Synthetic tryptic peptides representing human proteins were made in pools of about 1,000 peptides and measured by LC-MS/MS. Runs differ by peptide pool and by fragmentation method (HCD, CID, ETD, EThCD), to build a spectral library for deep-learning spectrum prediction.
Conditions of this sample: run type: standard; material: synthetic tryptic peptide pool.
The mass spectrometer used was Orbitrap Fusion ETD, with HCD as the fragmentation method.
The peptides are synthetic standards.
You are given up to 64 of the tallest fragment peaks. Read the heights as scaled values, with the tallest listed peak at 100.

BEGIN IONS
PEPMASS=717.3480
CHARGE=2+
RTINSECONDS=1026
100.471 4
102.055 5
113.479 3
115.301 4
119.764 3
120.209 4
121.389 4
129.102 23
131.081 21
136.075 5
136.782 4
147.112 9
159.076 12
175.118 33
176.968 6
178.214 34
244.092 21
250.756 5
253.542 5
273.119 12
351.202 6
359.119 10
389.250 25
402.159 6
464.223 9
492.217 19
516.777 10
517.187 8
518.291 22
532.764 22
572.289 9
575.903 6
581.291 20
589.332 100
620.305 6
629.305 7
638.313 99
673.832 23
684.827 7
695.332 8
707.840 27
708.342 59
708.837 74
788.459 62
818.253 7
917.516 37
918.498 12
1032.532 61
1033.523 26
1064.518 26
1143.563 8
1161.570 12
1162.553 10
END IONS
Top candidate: SANEDEAKAETIR, probability 0.99
Modified residues: none; Elemental formula: C57H96N18O25; Precursor mass error: +1.4 ppm; Share of listed intensity explained: 73%; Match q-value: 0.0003; Neutral mass: 1432.681 Da; Specificity: one end was not made by the enzyme
Matched peaks: 589.332 = y5, 638.313 = y11(2+), 708.837 = prec-17(2+), 788.459 = y7, 1032.532 = y9, 708.342 = prec-18(2+), 917.516 = y8, 175.118 = y1, 1033.523 = y9 13C, 389.250 = y3, 673.832 = y12(2+), 518.291 = y4, 244.092 = internal NE, 131.081 = a2, 581.291 = y10(2+), 1161.570 = y10, 159.076 = b2, 273.119 = b3, 516.777 = y9(2+), 359.119 = internal NED, 517.187 = b5, 1143.563 = y10-18, 629.305 = y11-18(2+), 402.159 = b4, 102.055 = E immonium